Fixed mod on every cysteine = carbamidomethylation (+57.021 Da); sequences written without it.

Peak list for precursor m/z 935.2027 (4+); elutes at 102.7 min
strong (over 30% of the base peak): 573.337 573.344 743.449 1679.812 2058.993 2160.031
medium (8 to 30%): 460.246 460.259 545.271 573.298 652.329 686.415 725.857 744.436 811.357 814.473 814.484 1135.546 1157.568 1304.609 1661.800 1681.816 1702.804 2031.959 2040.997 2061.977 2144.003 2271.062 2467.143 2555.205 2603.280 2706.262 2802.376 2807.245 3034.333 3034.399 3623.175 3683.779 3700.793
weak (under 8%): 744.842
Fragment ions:
460.246 → y4
573.337 → y5 +I
686.415 → y6 +I
743.449 → y7 +G
814.473 → y8 +A
2058.993 → y19
2160.031 → y20 +T
2603.280 → y24
811.357 → b7
1135.546 → b10 +PNL
1679.812 → b15
2706.262 → b25
2040.997 → y19-H2O
2271.062 → y21-NH3
1661.800 → b15-H2O
3034.333 → b28-H2O
545.271 → internal-PAFQT
Candidate: TYGFLNDPNLPAFQTPPSQGWSTADW(diox)AGIIGDIR [long shot, 20%] or TYGFLNDPNLPAFQTPPSQGW(diox)STADWAGIIGDIR [long shot, 15%] or another sequence or form [likely, 65%]
Precursor neutral mass: 3736.782 Da

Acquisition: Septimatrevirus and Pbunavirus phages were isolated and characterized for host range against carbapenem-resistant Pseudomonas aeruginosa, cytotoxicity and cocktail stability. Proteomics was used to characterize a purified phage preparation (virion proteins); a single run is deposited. Protease used: trypsin. Source instrument: timsTOF HT.